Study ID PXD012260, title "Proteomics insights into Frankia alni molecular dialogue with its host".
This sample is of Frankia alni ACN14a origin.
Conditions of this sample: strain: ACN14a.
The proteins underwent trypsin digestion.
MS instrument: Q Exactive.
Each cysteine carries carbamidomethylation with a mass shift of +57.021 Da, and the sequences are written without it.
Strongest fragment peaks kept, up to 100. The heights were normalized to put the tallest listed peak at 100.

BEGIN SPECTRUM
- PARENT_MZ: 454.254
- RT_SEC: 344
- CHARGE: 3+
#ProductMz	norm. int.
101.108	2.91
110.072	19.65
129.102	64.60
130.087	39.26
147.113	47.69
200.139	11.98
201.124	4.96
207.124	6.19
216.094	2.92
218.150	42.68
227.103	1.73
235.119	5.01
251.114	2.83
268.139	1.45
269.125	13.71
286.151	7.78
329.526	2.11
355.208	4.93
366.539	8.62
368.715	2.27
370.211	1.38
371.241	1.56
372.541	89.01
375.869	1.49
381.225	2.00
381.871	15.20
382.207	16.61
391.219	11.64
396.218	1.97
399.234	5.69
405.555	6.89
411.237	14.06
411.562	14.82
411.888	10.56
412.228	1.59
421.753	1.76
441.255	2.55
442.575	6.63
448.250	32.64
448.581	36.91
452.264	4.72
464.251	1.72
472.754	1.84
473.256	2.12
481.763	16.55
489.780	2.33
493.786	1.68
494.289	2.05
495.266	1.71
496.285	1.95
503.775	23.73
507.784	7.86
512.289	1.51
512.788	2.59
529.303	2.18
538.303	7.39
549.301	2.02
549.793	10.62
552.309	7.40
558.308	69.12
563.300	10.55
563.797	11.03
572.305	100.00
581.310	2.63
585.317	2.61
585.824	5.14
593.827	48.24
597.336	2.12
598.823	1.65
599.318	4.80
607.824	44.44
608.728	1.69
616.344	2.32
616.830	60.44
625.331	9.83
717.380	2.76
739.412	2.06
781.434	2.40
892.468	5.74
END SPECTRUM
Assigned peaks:
| m/z | ion |
|---|---|
| 101.108 | imm. K |
| 110.072 | imm. H |
| 129.102 | y1-H2O+ |
| 130.087 | y1-NH3+ |
| 147.113 | y1+ |
| 200.139 | y2-H2O+ |
| 201.124 | y2-NH3+ |
| 207.124 | int(PH-CO) |
| 218.150 | y2+ |
| 227.103 | int(PE) |
| 235.119 | int(PH) |
| 268.139 | b2-H2O+ |
| 269.125 | b2-NH3+ |
| 286.151 | b2+ |
| 355.208 | y3+ |
| 368.715 | y6++ |
| 371.241 | a3+ |
| 381.225 | b3-H2O+ |
| 382.207 | b3-NH3+ |
| 391.219 | b6++ |
| 399.234 | b3+ |
| 411.237 | y10+++ |
| 448.250 | p-H2O+++ |
| 448.581 | p-NH3+++ |
| 452.264 | y4+ |
| 472.754 | y8-H2O++ |
| 473.256 | y8-H2O++ 13C |
| 481.763 | y8++ |
| 495.266 | b8-NH3++ |
| 496.285 | b4+ |
| 503.775 | b8++ |
| 529.303 | y9-H2O++ |
| 538.303 | y9++ |
| 563.300 | y5-NH3+ |
| 563.797 | b9-NH3++ |
| 572.305 | b9++ |
| 597.336 | a5+ |
| 598.823 | b10-H2O++ |
| 607.824 | b10++ |
| 625.331 | b5+ |
| 781.434 | b6+ |
| 892.468 | b7-NH3+ |
Assignment: ERIPERQPHAK [high]
PTMs: none
Share of listed intensity explained: 61%